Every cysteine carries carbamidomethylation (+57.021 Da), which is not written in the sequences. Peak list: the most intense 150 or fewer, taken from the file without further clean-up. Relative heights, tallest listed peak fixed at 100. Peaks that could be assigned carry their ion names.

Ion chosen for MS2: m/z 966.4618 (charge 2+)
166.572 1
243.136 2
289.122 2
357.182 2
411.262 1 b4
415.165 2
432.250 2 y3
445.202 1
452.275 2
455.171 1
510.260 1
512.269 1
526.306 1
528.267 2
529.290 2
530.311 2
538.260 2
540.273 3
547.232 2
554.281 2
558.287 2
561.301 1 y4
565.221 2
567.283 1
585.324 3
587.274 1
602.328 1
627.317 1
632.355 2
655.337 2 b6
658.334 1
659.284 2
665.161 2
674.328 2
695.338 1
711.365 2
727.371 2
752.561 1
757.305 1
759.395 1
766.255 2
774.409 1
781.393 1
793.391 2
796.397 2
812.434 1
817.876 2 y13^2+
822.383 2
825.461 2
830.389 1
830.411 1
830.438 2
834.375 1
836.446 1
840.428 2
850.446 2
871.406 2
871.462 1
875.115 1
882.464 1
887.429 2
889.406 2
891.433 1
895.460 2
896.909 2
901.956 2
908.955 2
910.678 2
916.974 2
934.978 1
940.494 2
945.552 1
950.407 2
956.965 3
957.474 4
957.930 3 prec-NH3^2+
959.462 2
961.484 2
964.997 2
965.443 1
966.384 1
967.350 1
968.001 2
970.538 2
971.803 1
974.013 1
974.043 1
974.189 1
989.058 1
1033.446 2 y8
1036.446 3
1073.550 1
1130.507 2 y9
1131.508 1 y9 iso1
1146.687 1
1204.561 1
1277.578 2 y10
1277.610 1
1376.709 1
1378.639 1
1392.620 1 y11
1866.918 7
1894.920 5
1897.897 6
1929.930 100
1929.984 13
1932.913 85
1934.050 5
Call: TPVLEDFPQNDDEKER
Assignment confidence: high
Other candidates: nothing close
PTMs: none; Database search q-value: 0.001; Source protein: Condensin complex subunit 2 (Ncaph, Q8C156); Protein positions: 46-61; Organism: Mus musculus; Neutral mass: 1930.909 Da; Stretches of unproven order: T1-V3, Q9-D12, K14-R16

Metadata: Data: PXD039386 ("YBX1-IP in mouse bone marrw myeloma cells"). The sample derives from Mus musculus. Sample conditions: material: bone marrow myeloma cells; treatment: immunoprecipitation with anti-YBX1 antibody; extract: YBX1 immunoprecipitate, in-gel trypsin digest. Cleaved with trypsin. Mass spectrometer Q Exactive HF, fragmentation CID.